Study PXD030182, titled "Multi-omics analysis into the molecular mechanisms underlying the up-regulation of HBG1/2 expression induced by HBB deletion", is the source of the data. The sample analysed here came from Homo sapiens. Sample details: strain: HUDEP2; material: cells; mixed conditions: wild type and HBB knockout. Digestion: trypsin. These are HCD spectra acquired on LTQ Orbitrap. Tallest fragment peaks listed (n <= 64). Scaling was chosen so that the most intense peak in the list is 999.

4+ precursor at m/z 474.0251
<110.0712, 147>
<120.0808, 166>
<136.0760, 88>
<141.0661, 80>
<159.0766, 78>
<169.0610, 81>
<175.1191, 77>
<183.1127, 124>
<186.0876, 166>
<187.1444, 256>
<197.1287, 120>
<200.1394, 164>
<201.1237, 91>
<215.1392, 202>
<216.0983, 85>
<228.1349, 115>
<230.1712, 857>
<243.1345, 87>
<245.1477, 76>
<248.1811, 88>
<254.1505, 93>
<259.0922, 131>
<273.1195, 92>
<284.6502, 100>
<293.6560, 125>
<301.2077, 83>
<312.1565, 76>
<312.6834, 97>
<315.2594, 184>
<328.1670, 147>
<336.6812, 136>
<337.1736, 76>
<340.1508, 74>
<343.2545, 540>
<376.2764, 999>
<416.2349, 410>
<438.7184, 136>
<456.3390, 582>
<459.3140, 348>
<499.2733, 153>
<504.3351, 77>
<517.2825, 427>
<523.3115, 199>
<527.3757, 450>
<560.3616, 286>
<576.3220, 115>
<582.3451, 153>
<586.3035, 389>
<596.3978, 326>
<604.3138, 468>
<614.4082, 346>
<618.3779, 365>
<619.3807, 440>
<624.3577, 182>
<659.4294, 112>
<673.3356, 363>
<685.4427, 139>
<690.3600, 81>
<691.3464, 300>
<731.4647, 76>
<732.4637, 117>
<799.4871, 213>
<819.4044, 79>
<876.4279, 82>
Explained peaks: [(376.28, "y1 +K[+229.1629]"), (523.31, "y2 +M[+15.9949]"), (624.36, "y3 +T"), (312.68, "y3^2"), (343.25, "b1 +[+229.1629]-L"), (456.34, "b2 +L"), (527.38, "b3 +A"), (614.41, "b4 +S"), (685.44, "b5 +A"), (799.49, "b6 +N"), (459.31, "y2-CH4SO"), (560.36, "y3-CH4SO"), (659.43, "y4-CH4SO"), (596.40, "b4-H2O"), (315.26, "a1"), (273.12, "SAN internal"), (230.17, "intact tag")]
Shortlist:
#1 [+229.1629]-LLASANLEEVTM[+15.9949]K[+229.1629], probability 99%
Mods: a TMT 6/10/11-plex tag on the N-terminus, oxidation on M12 and a TMT 6/10/11-plex tag on K13
Molecular formula: C77[13C]8H147N17[15N]2O26S
Precursor error: +1.0 ppm
Matched intensity: 44%
Protein match: Protein DEK (DEK, P35659)
Position in protein: 332-344
Protein's organism: Homo sapiens
Precursor neutral mass: 1892.071 Da
Residues whose order the peaks leave open: L7-V10